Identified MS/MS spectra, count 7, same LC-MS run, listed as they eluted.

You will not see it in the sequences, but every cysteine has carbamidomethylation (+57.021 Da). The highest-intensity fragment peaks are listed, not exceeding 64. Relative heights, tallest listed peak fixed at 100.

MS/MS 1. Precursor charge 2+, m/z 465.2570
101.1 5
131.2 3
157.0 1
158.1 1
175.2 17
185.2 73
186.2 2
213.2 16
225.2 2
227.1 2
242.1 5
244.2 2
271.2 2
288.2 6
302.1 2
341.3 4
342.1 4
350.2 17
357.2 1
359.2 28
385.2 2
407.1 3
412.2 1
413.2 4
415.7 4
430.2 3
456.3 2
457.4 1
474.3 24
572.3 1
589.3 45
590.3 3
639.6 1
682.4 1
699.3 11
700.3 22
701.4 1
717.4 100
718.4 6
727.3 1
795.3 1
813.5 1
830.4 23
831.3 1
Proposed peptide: VLQDDAIR
Estimated probability: 99%
Mods: none
Protein's organism: Salmonella phage
Explained peaks: [(175.2, "y1"), (185.2, "a2"), (213.2, "b2"), (271.2, "y2-NH3"), (288.2, "y2"), (350.2, "y6-H2O²⁺"), (359.2, "y3 or y6²⁺"), (415.7, "y7²⁺"), (474.3, "y4"), (589.3, "y5"), (590.3, "y5 13C"), (699.3, "y6-H2O"), (700.3, "y6-NH3"), (701.4, "y6-NH3 13C"), (717.4, "y6"), (718.4, "y6 13C"), (830.4, "y7"), (831.3, "y7 13C")]

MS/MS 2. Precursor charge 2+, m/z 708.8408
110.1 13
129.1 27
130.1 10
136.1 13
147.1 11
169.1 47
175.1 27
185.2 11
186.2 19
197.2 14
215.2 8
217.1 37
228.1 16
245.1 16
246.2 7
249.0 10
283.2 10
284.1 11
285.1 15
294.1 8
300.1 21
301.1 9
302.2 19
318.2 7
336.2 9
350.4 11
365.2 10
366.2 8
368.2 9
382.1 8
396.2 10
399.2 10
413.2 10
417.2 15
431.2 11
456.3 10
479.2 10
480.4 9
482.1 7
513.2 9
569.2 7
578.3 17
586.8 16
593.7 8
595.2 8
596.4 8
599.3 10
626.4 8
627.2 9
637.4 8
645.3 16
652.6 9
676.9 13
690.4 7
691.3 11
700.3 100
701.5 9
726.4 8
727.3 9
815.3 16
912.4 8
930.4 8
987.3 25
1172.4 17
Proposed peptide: LMGQGDDPWGGKR
Estimated probability: 99%
Mods: none
Explained peaks: [(175.1, "y1"), (217.1, "a2"), (245.1, "b2"), (284.1, "b3-H2O"), (285.1, "y2-H2O"), (302.2, "b3"), (399.2, "y4-H2O or y7-H2O²⁺"), (413.2, "b4-NH3"), (417.2, "y4"), (586.8, "y11²⁺"), (652.6, "y12²⁺"), (815.3, "y7"), (912.4, "y8-H2O"), (930.4, "y8"), (987.3, "y9"), (1172.4, "y11")]

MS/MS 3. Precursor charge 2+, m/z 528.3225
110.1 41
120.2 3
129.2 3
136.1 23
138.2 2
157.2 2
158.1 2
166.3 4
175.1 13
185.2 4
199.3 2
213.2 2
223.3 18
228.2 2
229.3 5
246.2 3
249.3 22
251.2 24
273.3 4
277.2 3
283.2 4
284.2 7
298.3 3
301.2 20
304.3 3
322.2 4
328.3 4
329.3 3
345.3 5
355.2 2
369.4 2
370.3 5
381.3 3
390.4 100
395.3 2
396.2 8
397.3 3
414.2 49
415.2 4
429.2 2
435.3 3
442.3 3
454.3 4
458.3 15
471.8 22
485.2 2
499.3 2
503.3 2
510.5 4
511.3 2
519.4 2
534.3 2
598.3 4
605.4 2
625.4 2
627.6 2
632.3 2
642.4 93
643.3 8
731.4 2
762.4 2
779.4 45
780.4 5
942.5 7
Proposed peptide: IYHLALVAR
Estimated probability: 99%
Mods: none
Protein's organism: Salmonella phage
Explained peaks: [(110.1, "imm. H"), (136.1, "imm. Y"), (158.1, "y1-NH3"), (175.1, "y1"), (246.2, "y2"), (249.3, "a2"), (277.2, "b2"), (328.3, "y3-NH3"), (345.3, "y3"), (390.4, "y7²⁺"), (396.2, "b3-H2O"), (397.3, "b3-H2O 13C"), (414.2, "b3"), (415.2, "b3 13C"), (458.3, "y4"), (471.8, "y8²⁺"), (499.3, "a4"), (598.3, "b5"), (625.4, "y6-NH3"), (642.4, "y6"), (643.3, "y6 13C"), (762.4, "y7-NH3"), (779.4, "y7"), (780.4, "y7 13C"), (942.5, "y8")]

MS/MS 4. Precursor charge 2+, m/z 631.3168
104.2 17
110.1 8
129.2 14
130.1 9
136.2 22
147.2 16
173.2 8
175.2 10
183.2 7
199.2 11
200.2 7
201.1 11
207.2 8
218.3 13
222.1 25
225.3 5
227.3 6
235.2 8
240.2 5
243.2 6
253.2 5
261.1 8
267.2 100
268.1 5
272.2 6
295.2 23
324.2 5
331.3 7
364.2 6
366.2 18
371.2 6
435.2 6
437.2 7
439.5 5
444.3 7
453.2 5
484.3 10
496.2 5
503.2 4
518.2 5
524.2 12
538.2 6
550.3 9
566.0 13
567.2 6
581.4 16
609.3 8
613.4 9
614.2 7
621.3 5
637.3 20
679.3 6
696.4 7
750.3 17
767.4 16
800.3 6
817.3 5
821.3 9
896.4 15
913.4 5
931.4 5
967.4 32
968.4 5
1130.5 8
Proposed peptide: MYAEADHLLAK
Estimated probability: 99%
Mods: none
Explained peaks: [(110.1, "imm. H"), (129.2, "y1-H2O"), (136.2, "imm. Y"), (147.2, "y1"), (201.1, "y2-NH3"), (218.3, "y2"), (267.2, "a2"), (295.2, "b2"), (331.3, "y3"), (366.2, "b3"), (444.3, "y4"), (484.3, "y9²⁺"), (538.2, "a5"), (566.0, "y10²⁺ or b5"), (581.4, "y5"), (679.3, "y6-NH3"), (696.4, "y6"), (750.3, "y7-NH3"), (767.4, "y7"), (800.3, "b7-H2O"), (896.4, "y8"), (913.4, "b8-H2O"), (931.4, "b8"), (967.4, "y9"), (968.4, "y9 13C"), (1130.5, "y10")]

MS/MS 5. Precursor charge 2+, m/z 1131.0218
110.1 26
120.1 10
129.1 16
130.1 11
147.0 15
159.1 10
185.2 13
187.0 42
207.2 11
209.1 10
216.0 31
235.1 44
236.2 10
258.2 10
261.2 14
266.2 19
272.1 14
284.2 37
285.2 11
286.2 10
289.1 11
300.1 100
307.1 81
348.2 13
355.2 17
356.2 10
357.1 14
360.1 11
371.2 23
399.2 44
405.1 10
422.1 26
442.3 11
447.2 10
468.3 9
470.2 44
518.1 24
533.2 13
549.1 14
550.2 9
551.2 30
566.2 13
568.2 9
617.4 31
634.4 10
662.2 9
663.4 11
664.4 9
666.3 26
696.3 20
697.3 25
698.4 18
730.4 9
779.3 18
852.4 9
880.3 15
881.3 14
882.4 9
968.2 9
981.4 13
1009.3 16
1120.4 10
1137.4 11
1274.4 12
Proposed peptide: DALVAFLEQHQETLDEDCK
Estimated probability: 99%
Mods: only the fixed ones
Explained peaks: [(110.1, "imm. H"), (120.1, "imm. F"), (129.1, "y1-H2O"), (147.0, "y1"), (159.1, "a2"), (187.0, "b2"), (272.1, "a3"), (289.1, "y2-H2O"), (300.1, "b3"), (307.1, "y2"), (371.2, "a4"), (399.2, "b4"), (405.1, "y3-NH3"), (422.1, "y3"), (442.3, "a5"), (470.2, "b5"), (533.2, "y4-H2O"), (551.2, "y4"), (617.4, "b6"), (666.3, "y5"), (730.4, "b7"), (779.3, "y6"), (880.3, "y7"), (981.4, "y16²⁺"), (1009.3, "y8"), (1120.4, "y9-NH3"), (1137.4, "y9"), (1274.4, "y10")]

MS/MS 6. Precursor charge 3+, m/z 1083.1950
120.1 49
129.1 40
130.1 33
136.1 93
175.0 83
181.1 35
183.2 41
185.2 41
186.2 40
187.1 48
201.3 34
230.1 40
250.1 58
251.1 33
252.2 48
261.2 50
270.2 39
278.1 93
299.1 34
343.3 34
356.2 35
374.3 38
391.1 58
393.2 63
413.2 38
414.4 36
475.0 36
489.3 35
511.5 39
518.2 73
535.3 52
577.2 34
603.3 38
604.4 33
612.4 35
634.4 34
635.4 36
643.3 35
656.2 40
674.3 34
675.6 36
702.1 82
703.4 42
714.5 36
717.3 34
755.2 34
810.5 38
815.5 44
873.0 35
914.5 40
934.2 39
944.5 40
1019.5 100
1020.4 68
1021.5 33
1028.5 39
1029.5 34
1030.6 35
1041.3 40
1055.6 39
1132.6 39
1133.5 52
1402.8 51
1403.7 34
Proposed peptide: NYDAAVLAAGHCGFGLGATPTAIANMQAITDR
Estimated probability: 90%
Mods: only the fixed ones
Explained peaks: [(120.1, "imm. F"), (136.1, "imm. Y"), (175.0, "y1"), (250.1, "a2"), (278.1, "b2"), (391.1, "y3"), (393.2, "b3"), (535.3, "b5"), (703.4, "y6"), (1019.5, "y9"), (1020.4, "y9 13C"), (1132.6, "y10")]

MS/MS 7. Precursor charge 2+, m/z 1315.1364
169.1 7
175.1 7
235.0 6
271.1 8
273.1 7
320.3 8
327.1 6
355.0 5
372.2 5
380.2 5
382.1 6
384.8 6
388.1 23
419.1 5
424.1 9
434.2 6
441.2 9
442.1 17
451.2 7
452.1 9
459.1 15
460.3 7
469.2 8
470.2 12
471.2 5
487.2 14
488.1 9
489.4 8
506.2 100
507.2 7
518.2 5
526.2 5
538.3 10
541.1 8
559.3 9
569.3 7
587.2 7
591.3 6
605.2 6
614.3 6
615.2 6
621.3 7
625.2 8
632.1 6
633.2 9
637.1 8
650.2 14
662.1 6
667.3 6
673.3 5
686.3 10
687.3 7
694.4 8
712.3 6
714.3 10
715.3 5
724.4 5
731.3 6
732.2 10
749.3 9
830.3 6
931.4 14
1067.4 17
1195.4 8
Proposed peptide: DTNGVYVVPAFTGLGAPYWDPYAR
Estimated probability: 90%
Mods: none
Explained peaks: [(175.1, "y1"), (388.1, "b4"), (459.1, "a5"), (469.2, "b5-H2O"), (470.2, "b5-NH3"), (471.2, "b5-NH3 13C"), (487.2, "b5"), (506.2, "y4"), (507.2, "y4 13C"), (621.3, "y5"), (632.1, "b6-H2O"), (633.2, "b6-NH3"), (650.2, "b6"), (731.3, "b7-H2O"), (732.2, "b7-NH3"), (749.3, "b7"), (1067.4, "y8"), (1195.4, "y10")]

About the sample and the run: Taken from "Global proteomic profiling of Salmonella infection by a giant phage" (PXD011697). Organism: Salmonella phage SPN3US. Experimental condition: material: cells; medium: M9CA medium with glucose. Cleaved with trypsin. The measurements were made on Orbitrap Fusion Lumos. Expect fragment mass errors of up to 0.5 m/z.